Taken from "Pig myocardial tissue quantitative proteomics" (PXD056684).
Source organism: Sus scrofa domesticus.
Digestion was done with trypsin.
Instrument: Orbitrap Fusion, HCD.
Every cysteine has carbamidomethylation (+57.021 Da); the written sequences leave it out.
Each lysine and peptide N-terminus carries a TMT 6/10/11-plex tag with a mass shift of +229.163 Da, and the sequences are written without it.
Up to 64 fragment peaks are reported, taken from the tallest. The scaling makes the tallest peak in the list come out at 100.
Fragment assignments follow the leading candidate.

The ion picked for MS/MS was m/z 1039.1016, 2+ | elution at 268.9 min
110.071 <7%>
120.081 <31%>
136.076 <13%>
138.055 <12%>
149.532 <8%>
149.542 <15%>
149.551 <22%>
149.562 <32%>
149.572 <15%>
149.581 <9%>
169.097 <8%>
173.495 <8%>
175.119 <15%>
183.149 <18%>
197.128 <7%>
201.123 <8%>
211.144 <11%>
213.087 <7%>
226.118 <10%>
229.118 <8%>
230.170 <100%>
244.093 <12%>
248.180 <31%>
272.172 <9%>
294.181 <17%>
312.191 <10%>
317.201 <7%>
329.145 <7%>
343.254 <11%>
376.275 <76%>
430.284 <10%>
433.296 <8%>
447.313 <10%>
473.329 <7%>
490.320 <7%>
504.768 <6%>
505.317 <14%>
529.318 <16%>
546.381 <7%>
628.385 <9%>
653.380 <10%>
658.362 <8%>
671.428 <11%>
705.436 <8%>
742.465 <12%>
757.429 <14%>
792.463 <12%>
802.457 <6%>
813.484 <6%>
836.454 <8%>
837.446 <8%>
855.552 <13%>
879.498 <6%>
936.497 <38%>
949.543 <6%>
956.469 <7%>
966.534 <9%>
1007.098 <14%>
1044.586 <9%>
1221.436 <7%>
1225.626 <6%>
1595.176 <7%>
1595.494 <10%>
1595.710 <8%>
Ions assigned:
mz,ion
376.28,y1
317.20,b1
430.28,b2
671.43,b4
742.47,b5
855.55,b6
1007.10,p-CH4SO++
230.17,tag ion
Peptide: SLLQAILQTEDM[Oxidation]LK [90%]
Elemental formula: C86[13C]8H163N19[15N]2O28S
Theoretical neutral mass: 2076.1906 Da
Matched intensity: 28%
Cleavages seen: 6 of 13
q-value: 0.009
Neutral mass: 2076.189 Da
Residues whose order the peaks leave open: L3-Q4, L7-L13